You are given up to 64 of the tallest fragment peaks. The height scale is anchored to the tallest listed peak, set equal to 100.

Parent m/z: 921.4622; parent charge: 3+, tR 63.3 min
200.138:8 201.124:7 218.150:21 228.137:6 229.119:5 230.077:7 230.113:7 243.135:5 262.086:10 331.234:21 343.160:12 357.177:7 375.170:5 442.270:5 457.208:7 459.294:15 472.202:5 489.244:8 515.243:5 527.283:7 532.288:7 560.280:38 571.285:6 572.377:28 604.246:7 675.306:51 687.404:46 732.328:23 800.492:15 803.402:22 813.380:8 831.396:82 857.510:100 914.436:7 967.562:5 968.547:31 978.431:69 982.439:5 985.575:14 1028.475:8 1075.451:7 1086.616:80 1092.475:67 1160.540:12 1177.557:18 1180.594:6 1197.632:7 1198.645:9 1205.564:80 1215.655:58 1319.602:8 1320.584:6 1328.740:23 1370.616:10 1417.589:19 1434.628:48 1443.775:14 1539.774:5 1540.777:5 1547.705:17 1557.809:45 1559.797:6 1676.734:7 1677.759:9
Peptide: RASSSAN[Deamidated]GVM[Oxidation]NINDLETQGIDLQIAK (99%)
Mods: deamidation on N7 and oxidation on M10
Monoisotopic mass: 2761.3552 Da
Mass error: +3.4 ppm
Explained intensity: 89%
Bond coverage: 20 of 25
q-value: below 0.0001
From protein: Uncharacterized protein (SMACR_00711, A0A8S8ZSX0)
Observed mass: 2761.365 Da
Annotated peaks: 218.150 y2+ | 331.234 y3+ | 459.294 y4+ | 572.377 y5+ | 687.404 y6+ | 800.492 y7+ | 857.510 y8+ | 985.575 y9+ | 1086.616 y10+ | 1215.655 y11+ | 1328.740 y12+ | 1443.775 y13+ | 1557.809 y14+ | 489.244 b5+ | 560.280 b6+ | 675.306 b7+ | 732.328 b8+ | 831.396 b9+ | 978.431 b10+ | 1092.475 b11+ | 1205.564 b12+ | 1319.602 b13+ | 1434.628 b14+ | 1547.705 b15+ | 200.138 y2-H2O+ | 201.124 y2-NH3+ | 442.270 y4-NH3+ | 967.562 y9-H2O+ | 968.547 y9-NH3+ | 1540.777 y14-NH3+ | 813.380 b9-H2O+ | 914.436 b10-CH4SO+ | 1028.475 b11-CH4SO+ | 1075.451 b11-NH3+ | 532.288 a6+ | 803.402 a9+ | 1177.557 a12+ | 229.119 int DL | 230.077 int ND | 230.113 int TQ | 243.135 int LE | 262.086 int M[Oxidation]N | 343.160 int IND | 357.177 int DLQ | 375.170 int M[Oxidation]NI | 472.202 int NDLE

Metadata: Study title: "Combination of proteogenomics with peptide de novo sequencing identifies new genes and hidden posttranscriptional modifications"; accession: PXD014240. Species of origin: Sordaria macrospora. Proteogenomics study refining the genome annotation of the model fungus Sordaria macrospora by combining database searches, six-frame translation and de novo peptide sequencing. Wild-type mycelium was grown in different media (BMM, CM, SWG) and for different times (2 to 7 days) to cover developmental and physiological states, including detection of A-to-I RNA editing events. Sample details: strain: R19027 (wild type); genotype: wild type; genome: PRJNA391581; material: mycelium; time: 7 days; medium: BMM liquid medium; method: trypsin digestion, pH 8. Peptides were produced with trypsin as the protease.